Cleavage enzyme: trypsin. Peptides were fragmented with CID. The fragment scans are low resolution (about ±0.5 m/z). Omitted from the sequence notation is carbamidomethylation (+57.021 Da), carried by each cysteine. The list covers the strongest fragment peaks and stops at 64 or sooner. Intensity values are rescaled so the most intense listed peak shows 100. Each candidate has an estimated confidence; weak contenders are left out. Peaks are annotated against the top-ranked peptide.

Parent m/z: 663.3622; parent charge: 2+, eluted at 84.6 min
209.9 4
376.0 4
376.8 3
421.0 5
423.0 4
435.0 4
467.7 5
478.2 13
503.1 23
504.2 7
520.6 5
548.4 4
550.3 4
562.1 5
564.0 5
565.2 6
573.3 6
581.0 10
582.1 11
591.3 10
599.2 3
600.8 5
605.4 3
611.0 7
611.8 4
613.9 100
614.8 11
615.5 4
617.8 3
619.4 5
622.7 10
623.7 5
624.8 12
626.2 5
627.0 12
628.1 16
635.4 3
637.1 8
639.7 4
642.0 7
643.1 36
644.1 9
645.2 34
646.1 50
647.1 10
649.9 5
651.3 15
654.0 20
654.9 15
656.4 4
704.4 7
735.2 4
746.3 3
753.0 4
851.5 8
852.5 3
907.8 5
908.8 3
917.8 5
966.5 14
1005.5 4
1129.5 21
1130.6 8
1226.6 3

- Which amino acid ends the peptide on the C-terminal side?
  K, that is, lysine.

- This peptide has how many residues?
  Residue count: 11.

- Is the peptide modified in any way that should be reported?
  No modifications to list.

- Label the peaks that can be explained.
  613.9 (y10++) | 1129.5 (y9) | 966.5 (y8) | 478.2 (y4) | 591.3 (y5) | 1130.6 (y9 13C) | 851.5 (y7) | 704.4 (y6) | 573.3 (y5-H2O) | 735.2 (b6) | 852.5 (y7 13C) | 1226.6 (y10)

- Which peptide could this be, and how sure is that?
  VPYDFLISLMK (high, 99%)

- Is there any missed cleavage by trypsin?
  No missed cleavages.